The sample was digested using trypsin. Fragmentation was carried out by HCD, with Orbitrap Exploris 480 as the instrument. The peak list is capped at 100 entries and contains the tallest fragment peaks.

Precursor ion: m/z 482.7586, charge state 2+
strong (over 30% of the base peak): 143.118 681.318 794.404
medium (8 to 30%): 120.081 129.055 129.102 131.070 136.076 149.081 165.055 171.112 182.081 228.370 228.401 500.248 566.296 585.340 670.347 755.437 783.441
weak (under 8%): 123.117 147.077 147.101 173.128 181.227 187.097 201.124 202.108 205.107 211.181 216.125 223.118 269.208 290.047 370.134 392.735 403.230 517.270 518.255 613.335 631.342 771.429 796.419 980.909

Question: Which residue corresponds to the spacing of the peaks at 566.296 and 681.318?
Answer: Between the peaks lies a gap of 115.022, matching aspartate (D), for which the residue mass is 115.027.

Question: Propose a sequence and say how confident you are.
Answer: GLIDRDLY
Match confidence: 99%
Other contenders: none in contention

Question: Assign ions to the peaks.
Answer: 143.118 a2; 794.404 y6; 681.318 y5; 182.081 y1; 136.076 imm(Y); 670.347 b6; 755.437 a7; 566.296 y4; 171.112 b2; 783.441 b7; 500.248 int(IDRD)